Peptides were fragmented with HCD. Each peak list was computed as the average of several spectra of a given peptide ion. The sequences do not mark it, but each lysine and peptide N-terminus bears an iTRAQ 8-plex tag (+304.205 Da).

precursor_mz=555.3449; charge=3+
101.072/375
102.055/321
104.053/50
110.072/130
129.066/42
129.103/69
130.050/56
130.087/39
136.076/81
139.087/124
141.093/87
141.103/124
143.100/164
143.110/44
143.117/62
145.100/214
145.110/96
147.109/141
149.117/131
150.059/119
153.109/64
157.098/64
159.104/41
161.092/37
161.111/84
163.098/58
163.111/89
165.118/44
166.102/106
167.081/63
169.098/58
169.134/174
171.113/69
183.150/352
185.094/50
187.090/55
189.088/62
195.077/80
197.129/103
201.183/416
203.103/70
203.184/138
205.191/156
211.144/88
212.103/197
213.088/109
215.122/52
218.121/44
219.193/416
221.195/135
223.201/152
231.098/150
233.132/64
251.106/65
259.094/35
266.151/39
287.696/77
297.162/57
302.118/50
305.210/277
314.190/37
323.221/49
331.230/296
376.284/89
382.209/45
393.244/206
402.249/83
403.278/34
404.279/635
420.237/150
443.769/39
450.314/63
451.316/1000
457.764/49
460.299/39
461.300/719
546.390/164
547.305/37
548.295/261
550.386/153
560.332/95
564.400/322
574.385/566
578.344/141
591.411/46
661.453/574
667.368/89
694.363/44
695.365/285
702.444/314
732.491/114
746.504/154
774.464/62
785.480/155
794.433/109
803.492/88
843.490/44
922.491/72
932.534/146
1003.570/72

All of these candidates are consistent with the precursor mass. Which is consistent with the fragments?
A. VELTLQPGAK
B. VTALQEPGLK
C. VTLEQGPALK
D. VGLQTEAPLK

D, i.e. VGLQTEAPLK.

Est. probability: 99%
Assignments: imm. Q 101.07, imm. E 102.06, cleaved tag 305.21, y3 2+ 331.23, a1 376.28, b1 404.28, y1 451.32, b2 461.30, a3 546.39, y2 564.40, b3 574.39, y3 661.45, b4 702.44, y4 732.49, b5-H2O 785.48, b5 803.49, b6 932.53, b7 1003.57